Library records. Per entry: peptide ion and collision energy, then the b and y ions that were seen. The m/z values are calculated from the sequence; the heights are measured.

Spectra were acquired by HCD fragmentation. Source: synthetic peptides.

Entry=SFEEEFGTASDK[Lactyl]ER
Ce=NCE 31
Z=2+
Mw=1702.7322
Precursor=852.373
# mass;I(rel);label
175.119;272;y1
235.108;564;b2
304.162;36;y2
364.150;339;b3
439.714;7;y7(2+)
493.193;133;b4
504.278;244;y3
541.759;14;y9(2+)
619.305;177;y4
622.235;135;b5
706.337;417;y5
735.323;27;y12(2+)
769.304;32;b6
777.374;496;y6
878.421;255;y7
927.373;20;b8
935.443;999;y8
1082.511;925;y9
1211.554;268;y10
1340.596;182;y11
1469.639;89;y12
$$$$

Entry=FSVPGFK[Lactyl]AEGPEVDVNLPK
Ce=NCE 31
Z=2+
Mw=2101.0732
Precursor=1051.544
# mass;I(rel);label
147.113;175;y1
235.108;120;b2
244.166;999;y2
334.176;27;b3
357.250;82;y3
431.229;44;b4
471.293;183;y4
488.250;55;b5
570.361;224;y5
634.330;18;y12(2+)
635.319;27;b6
685.388;196;y6
784.456;57;y7
836.433;7;y15(2+)
873.423;27;b16(2+)
884.959;733;y16(2+)
978.491;38;b18(2+)
1010.552;442;y9
1035.515;19;b9
1067.573;376;y10
1196.616;308;y11
1267.653;278;y12
1467.769;106;y13
1532.727;6;b14
1671.859;16;y15
1768.912;18;y16
$$$$

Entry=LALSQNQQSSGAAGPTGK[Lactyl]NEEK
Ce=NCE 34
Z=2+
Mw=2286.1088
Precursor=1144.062
# mass;I(rel);label
147.113;85;y1
185.128;294;b2
519.241;399;y4
719.357;115;y5
776.378;410;y6
974.479;490;y8
1031.500;999;y9
1102.537;573;y10
1173.575;105;y11
1230.596;336;y12
1317.628;319;y13
1404.660;388;y14
$$$$

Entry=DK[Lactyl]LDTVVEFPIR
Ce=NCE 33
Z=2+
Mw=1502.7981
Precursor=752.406
# mass;I(rel);label
175.119;311;y1
288.203;85;y2
316.150;999;b2
385.256;315;y3
429.234;293;b3
532.324;447;y4
544.261;88;b4
645.309;39;b5
661.367;282;y5
760.435;614;y6
859.504;348;y7
960.551;547;y8
1075.578;943;y9
1188.662;923;y10
$$$$

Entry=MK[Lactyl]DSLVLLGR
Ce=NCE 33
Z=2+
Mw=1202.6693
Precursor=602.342
# mass;I(rel);label
175.119;97;y1
232.140;131;y2
332.164;157;b2
345.224;101;y3
447.191;100;b3
458.309;197;y4
534.223;26;b4
536.822;18;y9(2+)
557.377;238;y5
647.307;18;b5
670.461;119;y6
746.375;21;b6
757.493;377;y7
859.459;8;b7
872.520;999;y8
1072.636;211;y9
$$$$

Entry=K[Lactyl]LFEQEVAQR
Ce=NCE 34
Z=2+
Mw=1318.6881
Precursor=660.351
# mass;I(rel);label
175.119;574;y1
303.178;79;y2
314.207;236;b2
374.215;161;y3
461.276;148;b3
473.283;127;y4
602.326;114;y5
730.384;282;y6
859.427;368;y7
1006.495;999;y8
1119.579;212;y9
$$$$

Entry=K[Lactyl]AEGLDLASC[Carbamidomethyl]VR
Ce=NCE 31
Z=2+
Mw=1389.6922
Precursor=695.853
# mass;I(rel);label
175.119;882;y1
272.160;999;b2
274.187;13;y2
400.213;20;b7(2+)
401.203;565;b3
458.225;164;b4
571.309;126;b5
799.420;51;b7
990.504;226;y9
$$$$

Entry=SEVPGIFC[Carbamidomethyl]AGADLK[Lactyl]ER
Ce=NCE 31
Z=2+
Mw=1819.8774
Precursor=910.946
# mass;I(rel);label
175.119;282;y1
217.082;999;b2
304.162;96;y2
316.150;212;b3
413.203;36;b4
470.225;82;b5
504.278;88;y3
583.309;84;b6
617.362;306;y4
619.795;16;y10(2+)
704.848;3;y12(2+)
730.377;10;b7
732.389;115;y5
753.375;5;y13(2+)
803.426;112;y6
823.890;21;b15(2+)
860.447;541;y7
867.430;5;y15(2+)
931.484;482;y8
1018.466;9;b10
1317.614;3;b13
1351.667;2;y11
1408.689;61;y12
1517.730;27;b14
1646.773;24;b15
$$$$

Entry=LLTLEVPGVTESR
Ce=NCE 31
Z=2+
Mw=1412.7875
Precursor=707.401
# mass;I(rel);label
175.119;81;y1
227.175;208;b2
262.151;90;y2
328.223;145;b3
373.196;58;y7(2+)
391.194;15;y3
422.730;13;y8(2+)
441.307;8;b4
487.251;3;y9(2+)
492.241;28;y4
570.350;42;b5
591.310;9;y5
648.331;34;y6
669.418;13;b6
745.384;999;y7
823.492;1;b8
844.452;237;y8
973.495;252;y9
1086.579;105;y10
1187.627;143;y11
1239.683;1;b12
1300.711;3;y12
$$$$

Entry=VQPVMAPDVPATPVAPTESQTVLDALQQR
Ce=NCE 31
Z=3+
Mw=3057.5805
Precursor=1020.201
# mass;I(rel);label
175.119;450;y1
228.134;590;b2
303.178;327;y2
325.187;116;b3
422.238;15;y7(2+)
424.255;123;b4
431.236;583;y3
544.320;164;y4
555.296;131;b5
615.357;486;y5
626.333;848;b6
730.384;625;y6
793.413;318;y14(2+)
828.931;197;y15(2+)
843.468;999;y7
926.992;583;y17(2+)
937.481;747;b9
942.537;104;y8
1043.584;109;y9
1061.561;345;y20(2+)
1105.571;38;b11
1171.643;220;y10
1206.619;305;b12
1217.135;107;y23(2+)
1252.653;34;y24(2+)
1258.675;236;y11
1387.718;236;y12
1402.740;38;b14
1473.777;443;b15
1585.818;754;y14
1656.855;130;y15
1800.920;14;b18
1852.976;87;y17
$$$$

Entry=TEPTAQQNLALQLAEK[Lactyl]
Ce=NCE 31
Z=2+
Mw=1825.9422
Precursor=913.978
# mass;I(rel);label
231.098;500;b2
328.150;302;b3
348.177;331;y2
419.214;288;y3
500.235;131;b5
532.298;173;y4
628.294;22;b6
660.356;347;y5
664.364;71;y11(2+)
750.407;5;y13(2+)
756.352;56;b7
773.440;173;y6
798.933;999;y14(2+)
844.477;325;y7
870.395;65;b8
957.562;125;y8
1054.516;40;b10
1071.604;334;y9
1167.600;59;b11
1199.663;329;y10
1295.659;11;b12
1327.722;296;y11
1398.759;227;y12
1499.806;71;y13
1596.859;21;y14
$$$$

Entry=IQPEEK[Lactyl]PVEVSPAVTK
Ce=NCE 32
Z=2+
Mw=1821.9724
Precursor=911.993
# mass;I(rel);label
147.113;233;y1
242.150;451;b2
248.160;201;y2
347.229;80;y3
418.266;31;y4
468.245;11;b4
513.795;49;y10(2+)
515.319;290;y5
602.351;246;y6
613.853;24;y11(2+)
701.419;137;y7
791.422;713;y14(2+)
797.404;87;b6
830.462;151;y8
929.530;82;y9
993.525;21;b8
1026.583;999;y10
1226.699;145;y11
1355.742;18;y12
1484.784;63;y13
1581.837;275;y14
$$$$

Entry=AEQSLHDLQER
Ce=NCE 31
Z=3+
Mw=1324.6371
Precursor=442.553
# mass;I(rel);label
175.119;381;y1
201.087;750;b2
216.614;41;y3(2+)
304.162;148;y2
329.146;44;b3
330.669;5;y5(2+)
399.199;866;y6(2+)
432.220;235;y3
455.741;266;y7(2+)
499.257;334;y8(2+)
545.304;446;y4
563.286;362;y9(2+)
627.807;422;y10(2+)
660.331;999;y5
781.348;108;b7
797.390;475;y6
910.474;203;y7
997.506;66;y8
$$$$

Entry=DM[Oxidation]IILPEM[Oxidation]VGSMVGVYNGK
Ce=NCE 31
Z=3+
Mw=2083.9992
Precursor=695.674
# mass;I(rel);label
147.113;163;y1
204.134;330;y2
263.070;934;b2
318.177;312;y3
368.703;63;y7(2+)
376.154;999;b3
481.241;544;y4
489.238;610;b4
580.309;125;y5
602.322;577;b5
629.302;20;y12(2+)
637.330;778;y6
699.375;174;b6
736.399;420;y7
742.350;226;y14(2+)
828.417;181;b7
867.439;81;y8
954.471;110;y9
975.453;204;b8
1011.493;373;y10
1074.521;38;b9
1110.561;220;y11
1218.574;5;b11
1257.597;29;y12
1386.639;6;y13
$$$$